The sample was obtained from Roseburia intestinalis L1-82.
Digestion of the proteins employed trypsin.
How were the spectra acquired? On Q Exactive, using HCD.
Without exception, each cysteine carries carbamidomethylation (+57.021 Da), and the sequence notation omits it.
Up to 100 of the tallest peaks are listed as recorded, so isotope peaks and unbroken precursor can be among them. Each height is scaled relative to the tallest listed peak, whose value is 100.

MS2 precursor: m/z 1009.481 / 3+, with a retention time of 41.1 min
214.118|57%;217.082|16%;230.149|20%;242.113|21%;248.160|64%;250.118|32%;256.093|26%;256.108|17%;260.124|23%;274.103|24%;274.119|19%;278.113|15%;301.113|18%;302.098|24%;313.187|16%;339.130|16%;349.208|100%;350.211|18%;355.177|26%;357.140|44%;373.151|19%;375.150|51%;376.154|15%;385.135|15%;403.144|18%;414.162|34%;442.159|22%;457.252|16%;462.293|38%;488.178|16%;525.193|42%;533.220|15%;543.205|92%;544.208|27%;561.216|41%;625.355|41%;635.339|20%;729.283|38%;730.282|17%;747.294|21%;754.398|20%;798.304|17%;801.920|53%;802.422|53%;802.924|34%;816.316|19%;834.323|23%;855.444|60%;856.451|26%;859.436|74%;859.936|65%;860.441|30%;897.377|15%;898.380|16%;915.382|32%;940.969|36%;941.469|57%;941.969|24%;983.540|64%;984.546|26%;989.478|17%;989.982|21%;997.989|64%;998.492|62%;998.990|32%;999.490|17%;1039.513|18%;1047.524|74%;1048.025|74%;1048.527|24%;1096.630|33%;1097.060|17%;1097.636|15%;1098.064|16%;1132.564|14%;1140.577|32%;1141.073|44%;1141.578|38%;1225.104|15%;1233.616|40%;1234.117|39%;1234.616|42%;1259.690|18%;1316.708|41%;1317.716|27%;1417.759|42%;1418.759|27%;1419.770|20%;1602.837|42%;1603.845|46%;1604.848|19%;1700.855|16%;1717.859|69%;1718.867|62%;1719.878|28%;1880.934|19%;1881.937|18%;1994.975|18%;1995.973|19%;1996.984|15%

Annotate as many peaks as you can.
| m/z | ion |
|---|---|
| 248.160 | y2 +TK |
| 349.208 | y3 +T |
| 462.293 | y4 +L |
| 625.355 | y5 +Y |
| 754.398 | y6 +E |
| 855.444 | y7 +T |
| 983.540 | y8 +K |
| 1096.630 | y9 +I |
| 1259.690 | y10 +Y |
| 1316.708 | y11 +G |
| 1417.759 | y12 +T |
| 1602.837 | y14 +GQ |
| 801.920 | y14^2 |
| 1717.859 | y15 +N[Deamidated] |
| 859.436 | y15^2 |
| 1880.934 | y16 +Y |
| 940.969 | y16^2 |
| 1994.975 | y17 +N |
| 997.989 | y17^2 |
| 1047.524 | y18^2 +V |
| 1097.060 | y19^2 +V |
| 1140.577 | y20^2 +S |
| 1233.616 | y21^2 +W |
| 260.124 | b3 +TGT |
| 375.150 | b4 +D |
| 561.216 | b6 +GE |
| 747.294 | b7 +W |
| 834.323 | b8 +S |
| 230.149 | y2-H2O |
| 989.478 | y17-NH3^2 |
| 1225.104 | y21-NH3^2 |
| 242.113 | b3-H2O |
| 357.140 | b4-H2O |
| 414.162 | b5-H2O |
| 543.205 | b6-H2O |
| 729.283 | b7-H2O |
| 816.316 | b8-H2O |
| 915.382 | b9-H2O |
| 533.220 | a6 |
| 214.118 | int VN |
| 217.082 | int TD |
| 250.118 | int NY-CO |
| 256.093 | int GTD-H2O |
| 256.108 | int WS-H2O |
| 274.103 | int GTD |
| 274.119 | int WS |
| 278.113 | int NY |
| 301.113 | int N[Deamidated]GQ |
| 302.098 | int DGE |
| 313.187 | int VVN |
| 373.151 | int GEW |
| 403.144 | int TDGE |
| 488.178 | int DGEW |
| 350.211 | y3+i |
| 376.154 | b4+i |
| 544.208 | b6-H2O+i |
| 730.282 | b7-H2O+i |
| 802.422 | y14^2+i |
| 802.924 | y14^2+2i |
| 856.451 | y7+i |
| 859.936 | y15^2+i |
| 860.441 | y15^2+2i |
| 941.469 | y16^2+i |
| 941.969 | y16^2+2i |
| 984.546 | y8+i |
| 989.982 | y17-NH3^2+i |
| 998.492 | y17^2+i |
| 998.990 | y17^2+2i |
| 999.490 | y17^2+3i |
| 1048.025 | y18^2+i |
| 1048.527 | y18^2+2i |
| 1097.636 | y9+i |
| 1141.073 | y20^2+i |
| 1141.578 | y20^2+2i |
| 1234.117 | y21^2+i |
| 1234.616 | y21^2+2i |
| 1317.716 | y11+i |
| 1418.759 | y12+i |
| 1419.770 | y12+2i |
| 1603.845 | y14+i |
| 1604.848 | y14+2i |
| 1718.867 | y15+i |
| 1719.878 | y15+2i |
| 1881.937 | y16+i |
| 1995.973 | y17+i |
| 1996.984 | y17+2i |

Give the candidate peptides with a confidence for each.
{"TGTDGEWSVVNYN[Deamidated]GQTGYIKTEYLTTK": 0.99}

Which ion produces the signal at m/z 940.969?
The peak at m/z 940.969 is y16^2: the last 16 residues (YNGQTGYIKTEYLTTK), charge 2+.

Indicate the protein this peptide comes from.
SH3 domain protein (RIL182_01722, C7GCC0), residues 340 to 366.